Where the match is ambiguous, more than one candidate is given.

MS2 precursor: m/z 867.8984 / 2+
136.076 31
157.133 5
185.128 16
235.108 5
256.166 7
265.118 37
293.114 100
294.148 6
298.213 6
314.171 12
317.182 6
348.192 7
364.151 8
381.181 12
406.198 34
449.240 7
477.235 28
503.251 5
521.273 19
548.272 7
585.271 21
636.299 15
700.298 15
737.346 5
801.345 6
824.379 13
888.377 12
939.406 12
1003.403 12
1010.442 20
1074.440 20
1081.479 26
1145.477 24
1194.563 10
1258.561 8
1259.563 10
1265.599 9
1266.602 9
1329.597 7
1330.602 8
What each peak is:
y2 +M[Oxidation]K: 294.148
y3 +S: 381.181
y5 +GF: 585.271
y6 +N[Deamidated]: 700.298
y7 +T: 801.345
y8 +S: 888.377
y9 +D: 1003.403
y10 +A: 1074.440
y11 +A: 1145.477
y12 +L: 1258.561
y13 +A: 1329.597
b2 +YE: 293.114
b3 +I: 406.198
b4 +A: 477.235
y3-CH4SO: 317.182
y3-NH3: 364.151
y5-CH4SO: 521.273
y6-CH4SO: 636.299
y7-CH4SO: 737.346
y8-CH4SO: 824.379
y9-CH4SO: 939.406
y10-CH4SO: 1010.442
y11-CH4SO: 1081.479
y12-CH4SO: 1194.563
y13-CH4SO: 1265.599
a2: 265.118
a4: 449.240
internal IA-CO: 157.133
internal IA: 185.128
internal FS: 235.108
internal ALA: 256.166
internal IAL: 298.213
internal EIA: 314.171
Imm-Y: 136.076
y12 M+1: 1259.563
y13-CH4SO M+1: 1266.602
y13 M+1: 1330.602
Call: YEIALAADSTN[Deamidated]GFSM[Oxidation]K
Confidence in the match: secure, 99%
Elemental formula: C75H115N17O28S
Calculated mass: 1733.7818 Da
Share of listed intensity explained: 97%
Backbone bonds with an ion: 12 of 15
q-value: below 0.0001
Residues the ladder does not order: Y1-E2, G12-F13, M15-K16

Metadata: The sample is from Prevotella intermedia ATCC 25611 = DSM 20706. Recorded for this sample: strain: ATCC 25611. Proteins were cut into peptides with trypsin. Instrument | Orbitrap Fusion Lumos.